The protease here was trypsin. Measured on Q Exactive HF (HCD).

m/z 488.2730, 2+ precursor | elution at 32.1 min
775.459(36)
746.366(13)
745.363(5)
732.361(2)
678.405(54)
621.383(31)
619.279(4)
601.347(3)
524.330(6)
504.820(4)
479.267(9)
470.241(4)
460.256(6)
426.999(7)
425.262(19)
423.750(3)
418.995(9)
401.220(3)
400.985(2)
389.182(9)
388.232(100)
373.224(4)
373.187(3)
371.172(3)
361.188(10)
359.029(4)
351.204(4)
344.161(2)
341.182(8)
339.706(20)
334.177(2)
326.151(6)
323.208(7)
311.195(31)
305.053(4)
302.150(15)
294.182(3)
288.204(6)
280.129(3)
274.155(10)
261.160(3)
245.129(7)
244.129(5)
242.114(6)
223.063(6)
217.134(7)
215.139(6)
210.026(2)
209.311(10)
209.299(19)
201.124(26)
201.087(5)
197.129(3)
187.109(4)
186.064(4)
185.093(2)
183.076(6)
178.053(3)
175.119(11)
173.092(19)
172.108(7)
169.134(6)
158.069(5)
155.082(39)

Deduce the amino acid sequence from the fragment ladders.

With m/z 488.2730 and charge 2+, the precursor has a neutral mass of 974.531 Da.

y ladder, starting at 19.018 for water plus a proton, read from the C-terminus:
y1 175.119: +156.101 = R
y2 288.204: +113.085 = L/I
y3 425.262: +137.058 = H
y4 524.330: +99.068 = V
y5 621.383: +97.053 = P
y6 678.405: +57.022 = G
y7 775.459: +97.054 = P
Step from the final y ion to the whole peptide (MH+): 200.08 = a mass that would fit A + E

The steps fix [200.08]PGPVHLR, where a mass stands for residues that they leave open. Any L could be I.

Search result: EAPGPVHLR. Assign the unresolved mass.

EA weighs 200.080, for the gap of 200.08.
Calculated mass 974.530 Da; observed 974.531 Da.

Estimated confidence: 99%
Labelled peaks:
155.08  int(PG)
169.13  int(PV-CO)
173.09  a2+
175.12  y1+
183.08  b2-H2O+
197.13  int(PV)
201.09  b2+
280.13  b3-H2O+
288.20  y2+
311.20  y5++
339.71  y6++
351.20  int(PGPV)
388.23  y7++
401.22  b8++
423.75  y8++
425.26  y3+
479.27  precursor-H2O++
524.33  y4+
601.35  int(PGPVHL)
621.38  y5+
678.41  y6+
775.46  y7+